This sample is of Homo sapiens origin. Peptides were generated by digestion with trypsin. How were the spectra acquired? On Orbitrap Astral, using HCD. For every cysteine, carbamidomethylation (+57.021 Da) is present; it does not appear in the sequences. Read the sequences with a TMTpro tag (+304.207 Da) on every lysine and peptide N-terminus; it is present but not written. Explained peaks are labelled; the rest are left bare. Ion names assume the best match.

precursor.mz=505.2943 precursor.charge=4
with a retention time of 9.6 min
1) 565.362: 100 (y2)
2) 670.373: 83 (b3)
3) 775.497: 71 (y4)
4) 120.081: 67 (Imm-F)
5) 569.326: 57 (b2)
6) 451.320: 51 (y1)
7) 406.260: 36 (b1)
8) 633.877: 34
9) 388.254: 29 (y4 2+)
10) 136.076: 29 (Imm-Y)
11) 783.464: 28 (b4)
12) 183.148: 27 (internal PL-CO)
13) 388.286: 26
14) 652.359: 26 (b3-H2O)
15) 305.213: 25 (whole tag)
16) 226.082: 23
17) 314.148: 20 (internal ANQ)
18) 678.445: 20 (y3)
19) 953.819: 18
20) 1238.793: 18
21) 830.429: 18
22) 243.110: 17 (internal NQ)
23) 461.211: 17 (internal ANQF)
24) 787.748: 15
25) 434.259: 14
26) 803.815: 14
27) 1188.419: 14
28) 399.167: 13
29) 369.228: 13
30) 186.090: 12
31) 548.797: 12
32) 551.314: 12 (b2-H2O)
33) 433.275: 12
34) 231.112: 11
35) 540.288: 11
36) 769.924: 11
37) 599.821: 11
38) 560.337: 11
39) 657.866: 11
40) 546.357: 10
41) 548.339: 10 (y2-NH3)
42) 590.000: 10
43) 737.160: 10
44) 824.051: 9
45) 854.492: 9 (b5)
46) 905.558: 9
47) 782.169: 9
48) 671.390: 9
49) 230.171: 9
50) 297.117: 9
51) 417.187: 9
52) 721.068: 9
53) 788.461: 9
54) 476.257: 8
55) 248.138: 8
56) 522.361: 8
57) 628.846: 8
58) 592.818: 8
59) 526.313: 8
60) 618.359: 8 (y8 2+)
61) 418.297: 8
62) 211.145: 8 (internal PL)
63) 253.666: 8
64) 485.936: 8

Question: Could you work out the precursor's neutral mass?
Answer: Applying (m/z − 1.00728) × 4 yields 2017.148 Da.

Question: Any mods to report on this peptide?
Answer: No, none.

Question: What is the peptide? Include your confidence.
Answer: TYTIANQFPLNK
Assignment confidence: 99%

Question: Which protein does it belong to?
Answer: Phenylalanine--tRNA ligase beta subunit (FARSB, Q9NSD9), residues 384 to 395.

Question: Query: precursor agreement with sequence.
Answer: The calculated value is m/z 505.2946, and the resulting error is -0.6 ppm.